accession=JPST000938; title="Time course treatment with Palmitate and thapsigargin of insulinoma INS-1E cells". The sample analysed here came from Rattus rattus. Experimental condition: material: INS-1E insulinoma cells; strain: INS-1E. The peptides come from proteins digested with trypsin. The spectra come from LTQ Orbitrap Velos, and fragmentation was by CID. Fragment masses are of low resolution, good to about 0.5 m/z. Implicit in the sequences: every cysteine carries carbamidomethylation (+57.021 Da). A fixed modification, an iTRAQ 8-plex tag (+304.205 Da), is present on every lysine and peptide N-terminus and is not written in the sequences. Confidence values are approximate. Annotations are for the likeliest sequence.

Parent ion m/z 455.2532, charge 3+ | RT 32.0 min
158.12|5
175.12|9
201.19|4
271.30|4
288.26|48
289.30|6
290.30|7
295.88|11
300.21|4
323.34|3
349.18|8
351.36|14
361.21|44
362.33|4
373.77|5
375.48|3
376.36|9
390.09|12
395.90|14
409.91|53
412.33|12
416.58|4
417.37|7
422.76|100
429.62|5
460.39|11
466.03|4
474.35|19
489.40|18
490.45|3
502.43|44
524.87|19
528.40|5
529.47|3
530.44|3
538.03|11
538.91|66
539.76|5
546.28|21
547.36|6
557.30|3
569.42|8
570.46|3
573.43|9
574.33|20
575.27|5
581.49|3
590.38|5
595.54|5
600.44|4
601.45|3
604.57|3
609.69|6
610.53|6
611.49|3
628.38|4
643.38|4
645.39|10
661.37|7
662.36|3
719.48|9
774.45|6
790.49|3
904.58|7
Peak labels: y1 at 175.12, y2 at 290.30, y3 at 361.21, y4 at 460.39, y5 at 574.33, y6 at 645.39, y6^2 at 323.34, y7 at 774.45, b1 at 376.36, b2 at 489.40, b3 at 590.38, b3^2 at 295.88, b4 at 719.48, b5 at 790.49, b5^2 at 395.90, b6 at 904.58, b7^2 at 502.43, b8^2 at 538.03, y1-NH3 at 158.12, y6-NH3 at 628.38, b3-NH3 at 573.43, y3+i at 362.33, b2+i at 490.45, y5+i at 575.27
First choice: AITEANVADR
How sure: almost certain, 99%
Chemical formula: C50[13C]7H98N17[15N]O20
Calculated mass: 1362.7410 Da
Precursor mass error: -2.4 ppm
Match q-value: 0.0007
Residues the ladder does not order: none